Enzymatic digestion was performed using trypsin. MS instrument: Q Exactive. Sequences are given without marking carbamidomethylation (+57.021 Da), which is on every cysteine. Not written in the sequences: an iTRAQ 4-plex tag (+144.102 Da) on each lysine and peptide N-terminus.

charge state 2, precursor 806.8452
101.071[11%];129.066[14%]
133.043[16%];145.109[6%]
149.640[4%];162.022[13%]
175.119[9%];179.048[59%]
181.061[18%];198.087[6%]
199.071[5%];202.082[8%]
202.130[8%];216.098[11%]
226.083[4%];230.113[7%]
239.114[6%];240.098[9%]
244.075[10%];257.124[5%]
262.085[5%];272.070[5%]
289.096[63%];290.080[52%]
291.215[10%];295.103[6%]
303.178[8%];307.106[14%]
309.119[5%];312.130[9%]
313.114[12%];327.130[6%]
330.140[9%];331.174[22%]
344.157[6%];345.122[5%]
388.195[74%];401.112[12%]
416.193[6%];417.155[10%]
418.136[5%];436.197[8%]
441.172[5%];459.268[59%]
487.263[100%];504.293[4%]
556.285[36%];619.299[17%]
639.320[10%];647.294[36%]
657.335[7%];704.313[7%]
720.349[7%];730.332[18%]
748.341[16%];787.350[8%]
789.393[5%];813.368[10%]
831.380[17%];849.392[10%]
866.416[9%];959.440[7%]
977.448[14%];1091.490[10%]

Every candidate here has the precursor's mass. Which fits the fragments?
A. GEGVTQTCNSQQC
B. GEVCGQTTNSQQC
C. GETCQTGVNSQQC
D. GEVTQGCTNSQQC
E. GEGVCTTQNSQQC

E, which is GEGVCTTQNSQQC. Match counts for b and y ions: 8 for A, 7 for B, 6 for C, 6 for D and 11 for E.

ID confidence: confident, 99%
Fragment matches:
101.07,imm. Q
133.04,imm. C(cam)
145.11,tag ion
179.05,y1
198.09,int SQ-H2O
202.08,int NS
202.13,b1
216.10,int SQ
230.11,int TQ
244.08,int CT-H2O
257.12,int QQ
262.09,int CT
289.10,y2-H2O
290.08,y2-NH3
303.18,a2
307.11,y2
312.13,int QNS-H2O
330.14,int QNS
331.17,b2
344.16,int TQN
388.20,b3
417.16,y3-H2O
418.14,y3-NH3
459.27,a4
487.26,b4
619.30,a5
647.29,b5
720.35,a6
730.33,b6-H2O
748.34,b6
831.38,b7-H2O
849.39,b7
959.44,b8-H2O
977.45,b8
1091.49,b9